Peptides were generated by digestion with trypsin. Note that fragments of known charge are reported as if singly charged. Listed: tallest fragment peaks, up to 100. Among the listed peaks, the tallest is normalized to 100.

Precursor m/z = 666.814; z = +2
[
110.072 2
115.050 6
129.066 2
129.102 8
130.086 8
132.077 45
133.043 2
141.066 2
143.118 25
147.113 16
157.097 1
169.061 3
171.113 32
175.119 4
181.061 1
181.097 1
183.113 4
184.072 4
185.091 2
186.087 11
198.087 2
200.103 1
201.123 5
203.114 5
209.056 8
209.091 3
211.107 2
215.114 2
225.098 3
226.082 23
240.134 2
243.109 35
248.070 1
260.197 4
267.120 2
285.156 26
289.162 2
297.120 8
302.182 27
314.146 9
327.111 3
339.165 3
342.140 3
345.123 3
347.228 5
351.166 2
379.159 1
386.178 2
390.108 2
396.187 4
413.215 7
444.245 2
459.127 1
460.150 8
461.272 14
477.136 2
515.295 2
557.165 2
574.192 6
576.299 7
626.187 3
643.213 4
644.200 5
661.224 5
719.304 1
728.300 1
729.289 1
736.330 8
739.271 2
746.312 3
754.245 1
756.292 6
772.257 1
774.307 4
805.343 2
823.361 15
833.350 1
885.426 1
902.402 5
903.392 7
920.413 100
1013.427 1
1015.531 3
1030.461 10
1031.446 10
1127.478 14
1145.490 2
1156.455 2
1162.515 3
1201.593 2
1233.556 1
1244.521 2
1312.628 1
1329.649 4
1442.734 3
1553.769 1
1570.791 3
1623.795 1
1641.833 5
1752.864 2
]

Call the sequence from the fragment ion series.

Precursor (2+) at m/z 666.814: neutral mass 1331.613 Da.

y series from the C-terminal end, starting value H2O + H+ (19.018):
y1 147.113: +128.095 = K
y2 260.197: +113.084 = L/I
y3 347.228: +87.031 = S
y4 461.272: +114.044 = N
y5 576.299: +115.027 = D
y6 736.330: +160.031 = C(+57.02)
y7 823.361: +87.031 = S
y8 920.413: +97.052 = P
y10 1162.515: +242.102 = a gap, perhaps N + Q
y11 1233.556: +71.041 = A
Interval from the last y ion to the full peptide (MH+): 99.06 = V

b ladder, read from the N-terminal end, beginning with a proton (1.007):
b2 171.113: +170.106 = a gap, perhaps A + V, or G + L/I
b3 285.156: +114.043 = N
b4 413.215: +128.059 = Q

Peptide: VANQPSC[+57.0215]DNSIK | calculated mass: 1331.614 Da. The mass differences alone cannot distinguish L from I.

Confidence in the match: confident
Assigned peaks: 129.102 -> y1-H2O; 130.086 -> y1-NH3; 133.043 -> C(cam) immonium; 143.118 -> a2; 147.113 -> y1; 157.097 -> internal-PS-CO; 171.113 -> b2; 183.113 -> internal-SI-H2O; 185.091 -> internal-PS; 186.087 -> internal-AN; 201.123 -> internal-SI; 215.114 -> internal-NQ-CO; 243.109 -> internal-NQ; 248.070 -> internal-SC[+57.0215]; 260.197 -> y2; 285.156 -> b3; 314.146 -> internal-ANQ; 327.111 -> internal-PSC[+57.0215]-H2O; 345.123 -> internal-PSC[+57.0215]; 347.228 -> y3; 390.108 -> internal-C[+57.0215]DN; 396.187 -> b4-NH3; 413.215 -> b4; 444.245 -> y4-NH3; 460.150 -> internal-PSC[+57.0215]D; 461.272 -> y4; 477.136 -> internal-SC[+57.0215]DN; 574.192 -> internal-PSC[+57.0215]DN; 576.299 -> y5; 661.224 -> internal-PSC[+57.0215]DNS; 719.304 -> y6-NH3; 736.330 -> y6; 805.343 -> y7-H2O; 823.361 -> y7; 902.402 -> y8-H2O; 903.392 -> y8-NH3; 920.413 -> y8; 1030.461 -> y9-H2O; 1031.446 -> y9-NH3; 1145.490 -> y10-NH3; 1162.515 -> y10; 1233.556 -> y11